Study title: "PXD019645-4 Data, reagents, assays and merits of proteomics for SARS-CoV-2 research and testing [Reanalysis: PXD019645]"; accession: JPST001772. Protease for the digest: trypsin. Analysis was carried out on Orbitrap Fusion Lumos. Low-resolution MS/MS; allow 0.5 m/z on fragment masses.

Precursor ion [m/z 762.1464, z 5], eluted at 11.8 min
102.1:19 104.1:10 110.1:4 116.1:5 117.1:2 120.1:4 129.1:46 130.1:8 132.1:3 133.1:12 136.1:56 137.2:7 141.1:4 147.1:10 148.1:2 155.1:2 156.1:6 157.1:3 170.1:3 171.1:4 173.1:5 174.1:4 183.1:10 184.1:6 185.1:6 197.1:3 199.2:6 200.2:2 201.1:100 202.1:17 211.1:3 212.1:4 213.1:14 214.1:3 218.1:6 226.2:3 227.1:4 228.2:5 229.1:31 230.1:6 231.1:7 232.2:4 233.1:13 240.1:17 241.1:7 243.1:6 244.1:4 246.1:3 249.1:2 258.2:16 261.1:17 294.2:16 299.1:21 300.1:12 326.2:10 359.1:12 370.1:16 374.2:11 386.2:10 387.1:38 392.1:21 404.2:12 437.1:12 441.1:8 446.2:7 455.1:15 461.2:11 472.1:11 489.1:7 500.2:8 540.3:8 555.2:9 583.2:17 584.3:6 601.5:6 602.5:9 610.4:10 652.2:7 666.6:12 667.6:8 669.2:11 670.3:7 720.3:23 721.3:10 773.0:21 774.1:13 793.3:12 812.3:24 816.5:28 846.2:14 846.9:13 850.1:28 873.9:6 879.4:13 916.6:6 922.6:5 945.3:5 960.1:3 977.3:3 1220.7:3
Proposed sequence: DIYYNNMEEVC[Carbamidomethyl]GGEKPYLSPDILEEKHC[Carbamidomethyl]EFK
P(correct): 99%
Formula: C167H248N40O56S3
Error: +0.2 ppm
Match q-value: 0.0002
Measured neutral mass: 3805.696 Da
Order not shown by the fragments: D1-I2, N6-E9, C11-L18, P20-I22, L23-K26, C28-E29
Peak assignments: 104.1 -> imm. M; 110.1 -> imm. H; 120.1 -> imm. F; 129.1 -> y1-H2O; 136.1 -> imm. Y; 147.1 -> y1; 201.1 -> a2; 211.1 -> b2-H2O; 229.1 -> b2; 294.2 -> y2; 374.2 -> b3-H2O; 392.1 -> b3; 555.2 -> b4; 583.2 -> y4; 584.3 -> y4+i; 610.4 -> y9^2; 652.2 -> b5-NH3; 669.2 -> b5; 720.3 -> y5; 721.3 -> y5+i; 773.0 -> y12^2; 816.5 -> y13^2; 846.2 -> y21^3; 879.4 -> y22^3